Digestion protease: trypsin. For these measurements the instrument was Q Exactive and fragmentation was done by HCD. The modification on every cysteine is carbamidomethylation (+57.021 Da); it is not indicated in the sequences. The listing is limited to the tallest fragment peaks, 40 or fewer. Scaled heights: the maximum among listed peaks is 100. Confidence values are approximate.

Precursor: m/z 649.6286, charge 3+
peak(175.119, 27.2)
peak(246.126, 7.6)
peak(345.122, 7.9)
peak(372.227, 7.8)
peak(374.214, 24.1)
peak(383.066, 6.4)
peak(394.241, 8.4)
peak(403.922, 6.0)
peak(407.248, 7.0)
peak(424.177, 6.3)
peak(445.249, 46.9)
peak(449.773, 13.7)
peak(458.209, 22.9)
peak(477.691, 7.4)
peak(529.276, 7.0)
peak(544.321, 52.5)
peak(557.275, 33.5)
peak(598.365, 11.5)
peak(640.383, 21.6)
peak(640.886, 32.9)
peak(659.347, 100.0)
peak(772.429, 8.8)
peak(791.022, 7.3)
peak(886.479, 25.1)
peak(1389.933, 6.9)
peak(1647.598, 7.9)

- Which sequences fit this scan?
  SPCIVDDNCNIDVAAQR (0.99)

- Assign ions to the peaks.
  y1 = 175.119 | b3 = 345.122 | y3 = 374.214 | y4 = 445.249 | b4 = 458.209 | y5 = 544.321 | b5 = 557.275 | y6 = 659.347 | y7 = 772.429 | y8 = 886.479

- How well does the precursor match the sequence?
  +0.9 ppm, based on a calculated m/z of 649.6280.